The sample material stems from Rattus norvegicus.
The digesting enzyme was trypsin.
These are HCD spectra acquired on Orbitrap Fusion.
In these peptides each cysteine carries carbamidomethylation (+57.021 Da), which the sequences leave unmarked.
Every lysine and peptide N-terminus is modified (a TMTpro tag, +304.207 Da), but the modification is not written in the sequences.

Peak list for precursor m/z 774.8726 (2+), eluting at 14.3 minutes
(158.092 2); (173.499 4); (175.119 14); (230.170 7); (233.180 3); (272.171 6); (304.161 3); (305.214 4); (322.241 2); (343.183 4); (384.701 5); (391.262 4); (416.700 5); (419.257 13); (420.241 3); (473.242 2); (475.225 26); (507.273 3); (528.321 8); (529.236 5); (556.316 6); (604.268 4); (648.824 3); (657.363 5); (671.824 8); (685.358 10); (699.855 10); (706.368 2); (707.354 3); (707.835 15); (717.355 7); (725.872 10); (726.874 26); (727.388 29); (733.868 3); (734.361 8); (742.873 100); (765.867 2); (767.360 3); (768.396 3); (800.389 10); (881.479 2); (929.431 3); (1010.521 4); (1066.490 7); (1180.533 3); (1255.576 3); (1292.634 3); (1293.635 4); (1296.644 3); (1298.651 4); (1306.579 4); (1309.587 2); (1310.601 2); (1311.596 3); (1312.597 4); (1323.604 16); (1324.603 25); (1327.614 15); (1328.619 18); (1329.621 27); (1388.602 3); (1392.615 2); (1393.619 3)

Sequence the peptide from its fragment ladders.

For the precursor at m/z 774.8726 in charge state 2+, the neutral mass is 1547.731 Da.

The y series goes from the C-terminus, and its starting value is water plus a proton (19.018):
y1 175.119: +156.101 = R
y2 304.161: +129.042 = E
y4 475.225: +171.064 = a gap consistent with G + N
y5 604.268: +129.043 = E
y6 717.355: +113.087 = L/I
Subtract the last y ion from the whole peptide (MH+): 831.38 = an unread stretch

Start at 1.007 (a proton) and follow the b series from the N-terminus:
b1 419.257: +418.250 = N with the terminal +304.21
b2 556.316: +137.059 = H
b3 685.358: +129.042 = E

The complement of y 717.355 lies 147.03 from b 685.358: M(+15.99)

The steps fix NHEM(ox)LE[171.064 Da]ER, where a mass stands for residues that they leave open. L = Leu or Ile.

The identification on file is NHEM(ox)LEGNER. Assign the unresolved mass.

The gap of 171.064 is GN, calculated 171.064.
Its calculated mass is 1547.732 Da, and the precursor gives 1547.731.

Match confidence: 99%
Peak assignments:
- 742.873: parent-CH4SO++
- 475.225: y4
- 175.119: y1
- 419.257: b1
- 685.358: b3
- 800.389: y7-CH4SO
- 528.321: a2
- 1066.490: y9-CH4SO
- 717.355: y6
- 556.316: b2
- 657.363: a3
- 305.214: intact tag
- 391.262: a1
- 604.268: y5
- 1010.521: b6-CH4SO
- 929.431: y8-CH4SO
- 768.396: b4-CH4SO
- 304.161: y2
- 765.867: parent-H2O++
- 473.242: b5++
- 158.092: y1-NH3
- 881.479: b5-CH4SO